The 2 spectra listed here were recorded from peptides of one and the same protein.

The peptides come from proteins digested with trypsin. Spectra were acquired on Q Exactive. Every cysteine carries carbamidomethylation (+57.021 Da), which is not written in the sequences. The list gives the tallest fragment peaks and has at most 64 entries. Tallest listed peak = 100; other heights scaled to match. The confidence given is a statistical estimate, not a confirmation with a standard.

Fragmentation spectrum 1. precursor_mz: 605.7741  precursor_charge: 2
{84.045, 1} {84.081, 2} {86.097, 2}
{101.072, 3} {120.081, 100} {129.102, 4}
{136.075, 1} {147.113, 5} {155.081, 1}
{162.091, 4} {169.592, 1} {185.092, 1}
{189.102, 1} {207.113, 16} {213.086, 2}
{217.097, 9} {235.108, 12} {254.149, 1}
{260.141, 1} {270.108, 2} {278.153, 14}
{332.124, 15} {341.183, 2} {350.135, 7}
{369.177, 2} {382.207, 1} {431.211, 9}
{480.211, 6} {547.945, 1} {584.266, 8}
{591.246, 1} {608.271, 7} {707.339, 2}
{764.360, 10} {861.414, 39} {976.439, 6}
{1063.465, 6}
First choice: FSDPGVQSDMK
Assignment confidence: secure
Ions assigned: y1 147.11; y2 278.15; y4 480.21; y5 608.27; y6 707.34; y7 764.36; y8 861.41; y8++ 431.21; y9 976.44; y10 1063.47; b2 235.11; b3 350.14; y1-H2O 129.10; y2-H2O 260.14; y5-NH3 591.25; b2-H2O 217.10; b3-H2O 332.12; a2 207.11; internal PG 155.08; internal DP-CO 185.09; internal DP 213.09; internal PGV 254.15; internal DPG 270.11; internal DPGV 369.18; internal PGVQ 382.21; internal PGVQSD 584.27; immonium Q-NH3 84.05; immonium K-NH3 84.08; immonium Q 101.07; immonium F 120.08

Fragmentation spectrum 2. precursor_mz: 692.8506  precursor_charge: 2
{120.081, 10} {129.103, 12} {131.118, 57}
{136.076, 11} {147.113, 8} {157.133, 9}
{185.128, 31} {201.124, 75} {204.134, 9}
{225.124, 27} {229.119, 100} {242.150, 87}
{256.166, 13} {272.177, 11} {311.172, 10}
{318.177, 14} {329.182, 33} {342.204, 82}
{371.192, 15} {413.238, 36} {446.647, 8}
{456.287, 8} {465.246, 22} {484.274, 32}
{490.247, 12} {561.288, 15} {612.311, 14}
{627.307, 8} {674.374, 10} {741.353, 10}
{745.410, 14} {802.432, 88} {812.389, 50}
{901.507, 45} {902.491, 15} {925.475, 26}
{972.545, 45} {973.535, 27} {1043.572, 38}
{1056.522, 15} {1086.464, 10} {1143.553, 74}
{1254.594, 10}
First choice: IQSMLAEFFNGK
Assignment confidence: secure
Ions assigned: y1 147.11; y2 204.13; y3 318.18; y4 465.25; y5 612.31; y6 741.35; y7 812.39; y8 925.48; y9 1056.52; y10 1143.55; b2 242.15; b3 329.18; y1-H2O 129.10; y11-NH3 1254.59; b2-NH3 225.12; b3-H2O 311.17; b6-NH3 627.31; immonium F 120.08
Likely co-fragmented peptide: DILAAVGALADVEK/2 at m/z 692.89, with b2 229.12; b3 342.20; b4 413.24; b5 484.27; y4 490.25; y5 561.29; y6 674.37; y7 745.41; y8 802.43; y11 1043.57

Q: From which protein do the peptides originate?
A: Heat shock protein 70 (hsp70, B8C635, Thalassiosira pseudonana).

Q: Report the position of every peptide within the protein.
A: FSDPGVQSDMK (80-90), IQSMLAEFFNGK (348-359).

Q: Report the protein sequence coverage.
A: Of the 653 residues in the protein, the peptides cover 23, or 4%.